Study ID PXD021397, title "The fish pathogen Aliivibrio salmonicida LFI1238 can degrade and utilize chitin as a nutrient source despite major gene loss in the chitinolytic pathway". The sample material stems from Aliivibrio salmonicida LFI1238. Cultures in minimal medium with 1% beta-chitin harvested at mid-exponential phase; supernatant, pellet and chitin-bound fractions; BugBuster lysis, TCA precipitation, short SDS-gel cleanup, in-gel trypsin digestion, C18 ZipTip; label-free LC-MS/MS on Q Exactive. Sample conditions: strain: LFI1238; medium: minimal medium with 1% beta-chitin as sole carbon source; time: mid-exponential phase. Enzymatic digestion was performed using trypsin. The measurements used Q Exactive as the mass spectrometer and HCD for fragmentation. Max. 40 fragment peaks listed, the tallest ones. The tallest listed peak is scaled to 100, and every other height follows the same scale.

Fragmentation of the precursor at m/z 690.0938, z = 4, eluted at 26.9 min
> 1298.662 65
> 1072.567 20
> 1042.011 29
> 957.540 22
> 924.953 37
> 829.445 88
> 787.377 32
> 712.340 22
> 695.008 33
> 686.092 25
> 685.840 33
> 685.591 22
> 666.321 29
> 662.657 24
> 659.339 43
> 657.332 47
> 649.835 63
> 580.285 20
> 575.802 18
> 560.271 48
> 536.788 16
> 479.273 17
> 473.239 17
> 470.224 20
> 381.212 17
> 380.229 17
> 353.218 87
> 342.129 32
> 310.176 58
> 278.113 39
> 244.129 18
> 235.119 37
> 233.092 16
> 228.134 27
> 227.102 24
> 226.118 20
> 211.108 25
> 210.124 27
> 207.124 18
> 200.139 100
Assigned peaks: 310.176 y(2), 473.239 y(3), 560.271 y(4), 659.339 y(5), 829.445 y(7), 957.540 y(8), 479.273 y(8)^2, 1072.567 y(9), 536.788 y(9)^2, 1298.662 y(11), 649.835 y(11)^2, 924.953 y(16)^2, 1042.011 y(18)^2, 695.008 y(18)^3, 787.377 y(20)^3, 228.134 b(2), 210.124 b(2)-18, 211.108 b(2)-17, 380.229 b(4)-18, 381.212 b(4)-17, 657.332 b(6)-18, 200.139 a(2), 685.591 precursor-18^4, 685.840 precursor-17^4, 207.124 int. PH-28, 227.102 int. PE, 235.119 int. PH, 244.129 int. DK, 278.113 int. YN, 342.129 int. PED, 470.224 int. PEDK, 686.092 precursor-17^4 M+1
Sequence: QVGIYNPHGQTYTPEDKGIVSYYK (prob. 0.99)
Chemical formula: C126H185N31O39
Theoretical neutral mass: 2756.3446 Da
Precursor error: +0.5 ppm
Share of listed intensity explained: 83%
Cleavages seen: 12 of 23
Taxon: Aliivibrio salmonicida
Precursor neutral mass: 2756.346 Da